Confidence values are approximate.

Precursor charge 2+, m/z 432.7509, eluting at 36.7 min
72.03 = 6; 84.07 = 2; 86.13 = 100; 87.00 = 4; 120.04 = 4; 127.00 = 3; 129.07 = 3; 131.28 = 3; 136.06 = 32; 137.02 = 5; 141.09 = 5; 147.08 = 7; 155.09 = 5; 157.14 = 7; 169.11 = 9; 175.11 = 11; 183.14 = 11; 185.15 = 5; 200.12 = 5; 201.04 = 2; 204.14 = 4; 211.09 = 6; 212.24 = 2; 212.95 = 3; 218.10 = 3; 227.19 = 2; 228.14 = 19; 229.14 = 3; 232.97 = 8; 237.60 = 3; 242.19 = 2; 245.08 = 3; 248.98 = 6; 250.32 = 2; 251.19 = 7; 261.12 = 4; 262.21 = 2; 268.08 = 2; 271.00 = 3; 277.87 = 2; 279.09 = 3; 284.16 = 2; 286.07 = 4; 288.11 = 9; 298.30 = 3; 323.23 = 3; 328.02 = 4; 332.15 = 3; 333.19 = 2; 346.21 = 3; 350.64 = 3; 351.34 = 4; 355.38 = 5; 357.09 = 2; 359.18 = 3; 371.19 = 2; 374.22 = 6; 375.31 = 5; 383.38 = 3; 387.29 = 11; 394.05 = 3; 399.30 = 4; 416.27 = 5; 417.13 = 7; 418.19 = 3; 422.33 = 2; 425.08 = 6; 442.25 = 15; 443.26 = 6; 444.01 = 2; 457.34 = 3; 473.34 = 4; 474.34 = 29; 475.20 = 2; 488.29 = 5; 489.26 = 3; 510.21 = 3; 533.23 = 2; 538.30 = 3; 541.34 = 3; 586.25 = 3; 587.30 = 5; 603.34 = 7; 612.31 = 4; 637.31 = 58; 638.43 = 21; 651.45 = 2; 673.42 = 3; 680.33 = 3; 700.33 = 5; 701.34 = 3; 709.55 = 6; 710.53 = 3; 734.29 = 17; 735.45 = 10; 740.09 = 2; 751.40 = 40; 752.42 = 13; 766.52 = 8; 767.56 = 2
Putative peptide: INYSVLR [0.99]
Modified residues: none
Molecular formula: C39H65N11O11
Precursor error: +0.9 ppm
Matched intensity: 42%
Bond coverage: 6 of 6
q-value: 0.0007
Species: Homo sapiens
Precursor neutral mass: 863.487 Da
Matched peaks: imm. V at 72.03, imm. Y at 136.06, y1-18 at 157.14, y1 at 175.11, a2 at 200.12, b2-17 at 211.09, b2 at 228.14, y2 at 288.11, b3-17 at 374.22, y3 at 387.29, y4 at 474.34, y4 isotope at 475.20, y5 at 637.31, y5 isotope at 638.43, y6-17 at 734.29, y6-17 isotope at 735.45, y6 at 751.40, y6 isotope at 752.42

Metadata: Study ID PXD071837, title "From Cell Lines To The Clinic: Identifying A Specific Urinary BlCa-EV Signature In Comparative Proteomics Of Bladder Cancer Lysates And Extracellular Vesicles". Sample from Homo sapiens. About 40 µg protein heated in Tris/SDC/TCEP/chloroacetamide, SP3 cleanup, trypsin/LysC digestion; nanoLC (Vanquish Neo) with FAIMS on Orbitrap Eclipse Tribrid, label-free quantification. The digesting enzyme was trypsin. Precursors were fragmented using HCD; instrument: Orbitrap Eclipse. The fragment scans are low resolution (about ±0.5 m/z).